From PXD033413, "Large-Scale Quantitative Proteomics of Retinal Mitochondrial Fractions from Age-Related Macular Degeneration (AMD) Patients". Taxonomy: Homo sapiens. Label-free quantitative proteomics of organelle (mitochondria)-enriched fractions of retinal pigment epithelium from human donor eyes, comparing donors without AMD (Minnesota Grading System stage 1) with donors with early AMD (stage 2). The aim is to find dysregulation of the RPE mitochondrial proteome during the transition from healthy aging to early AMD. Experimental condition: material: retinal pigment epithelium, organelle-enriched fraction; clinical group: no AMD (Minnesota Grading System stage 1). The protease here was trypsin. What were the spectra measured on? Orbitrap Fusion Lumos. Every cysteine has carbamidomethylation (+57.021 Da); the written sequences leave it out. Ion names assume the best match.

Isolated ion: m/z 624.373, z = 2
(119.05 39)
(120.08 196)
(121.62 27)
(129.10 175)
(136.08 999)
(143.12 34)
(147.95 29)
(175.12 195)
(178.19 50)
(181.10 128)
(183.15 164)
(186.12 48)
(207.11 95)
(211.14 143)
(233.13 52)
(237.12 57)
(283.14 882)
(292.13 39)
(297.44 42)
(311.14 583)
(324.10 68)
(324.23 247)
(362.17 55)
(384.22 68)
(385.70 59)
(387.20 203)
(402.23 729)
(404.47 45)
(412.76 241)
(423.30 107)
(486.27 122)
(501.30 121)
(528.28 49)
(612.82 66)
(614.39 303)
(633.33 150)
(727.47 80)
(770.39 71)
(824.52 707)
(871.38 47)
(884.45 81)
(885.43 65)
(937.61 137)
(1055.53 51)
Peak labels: 402.23 y4 | 501.30 y5 | 614.39 y6 | 727.47 y7 | 824.52 y8 | 412.76 y8++ | 937.61 y9 | 311.14 b2 | 129.10 y1-H2O | 384.22 y4-H2O | 283.14 a2 | 183.15 internal LP-CO | 211.14 internal LP | 324.23 internal LPI | 423.30 internal PILV | 120.08 imm. F | 136.08 imm. Y
Assignment: FYLPILVPSAK
Assignment confidence: 99%
PTMs: none
Matched intensity: 75%
Precursor neutral mass: 1246.731 Da
Probable second peptide in the scan: YCGKPYTYAYGLGLNHFVPDR, charge 4, m/z 623.55; its peaks: 175.12 y1 | 324.10 b2 | 387.20 y3 | 486.27 y4 | 633.33 y5 | 770.39 y6